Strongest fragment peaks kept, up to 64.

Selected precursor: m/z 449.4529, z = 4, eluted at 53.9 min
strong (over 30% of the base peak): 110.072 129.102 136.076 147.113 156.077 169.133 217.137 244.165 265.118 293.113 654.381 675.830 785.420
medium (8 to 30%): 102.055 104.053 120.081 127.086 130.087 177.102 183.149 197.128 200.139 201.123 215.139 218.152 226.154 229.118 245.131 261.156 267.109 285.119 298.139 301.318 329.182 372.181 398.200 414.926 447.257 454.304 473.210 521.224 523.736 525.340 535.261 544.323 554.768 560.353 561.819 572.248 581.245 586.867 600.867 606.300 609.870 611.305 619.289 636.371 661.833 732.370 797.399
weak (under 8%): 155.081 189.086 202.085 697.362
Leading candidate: YEIDLDTSDHAHLEH (confidence 0.99)
Modified residues: none
Chemical formula: C77H111N21O29
Calculated mass: 1793.7857 Da
Precursor mass error: -1.8 ppm
Share of listed intensity explained: 32%
Backbone bonds with an ion: 11 of 14
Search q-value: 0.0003
Protein's organism: Mus musculus
Specificity: one end was not made by the enzyme
Peak annotations: y1 (156.077) | y2 (285.119) | y3 (398.200) | y4 (535.261) | y5 (606.300) | y6^2+ (372.181) | y8^2+ (473.210) | y9^2+ (523.736) | y10^2+ (581.245) | b2 (293.113) | b4 (521.224) | y2-18 (267.109) | y10-18^2+ (572.248) | a2 (265.118) | imm. E (102.055) | imm. H (110.072) | imm. Y (136.076)

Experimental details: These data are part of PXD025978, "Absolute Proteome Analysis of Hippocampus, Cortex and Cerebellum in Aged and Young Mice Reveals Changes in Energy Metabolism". Species of origin: Mus musculus. Sample conditions: strain: C57BL/10J; extract: SDS lysate, MED FASP LysC and trypsin digest. For digestion, trypsin was used. Fragment spectra were generated by HCD and measured on Q Exactive HF.